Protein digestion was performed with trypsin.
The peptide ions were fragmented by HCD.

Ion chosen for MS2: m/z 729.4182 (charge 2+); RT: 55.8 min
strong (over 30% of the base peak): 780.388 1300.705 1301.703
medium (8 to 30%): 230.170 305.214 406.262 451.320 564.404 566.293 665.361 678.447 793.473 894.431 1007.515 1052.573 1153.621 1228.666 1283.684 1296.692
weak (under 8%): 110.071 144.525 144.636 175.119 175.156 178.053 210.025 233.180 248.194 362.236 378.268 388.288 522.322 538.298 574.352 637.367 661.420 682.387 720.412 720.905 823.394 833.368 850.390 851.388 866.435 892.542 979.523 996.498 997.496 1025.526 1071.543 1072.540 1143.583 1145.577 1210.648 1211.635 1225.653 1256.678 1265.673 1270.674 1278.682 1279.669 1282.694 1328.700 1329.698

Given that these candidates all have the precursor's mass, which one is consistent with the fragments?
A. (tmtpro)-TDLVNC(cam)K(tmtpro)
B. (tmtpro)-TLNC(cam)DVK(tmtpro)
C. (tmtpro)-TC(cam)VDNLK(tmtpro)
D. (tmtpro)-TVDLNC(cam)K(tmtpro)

The answer is C, (tmtpro)-TC(cam)VDNLK(tmtpro). b and y ions with a match: 4 for A, 4 for B, 12 for C and 4 for D.

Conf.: high, 99%
Peak annotations: 305.214 (whole tag), 378.268 (a1), 406.262 (b1), 451.320 (y1), 538.298 (a2), 564.404 (y2), 566.293 (b2), 637.367 (a3), 661.420 (y3-17), 665.361 (b3), 678.447 (y3), 720.412 (p-18^2), 720.905 (p-17^2), 780.388 (b4), 793.473 (y4), 866.435 (a5), 892.542 (y5), 894.431 (b5), 979.523 (a6), 1007.515 (b6), 1052.573 (y6)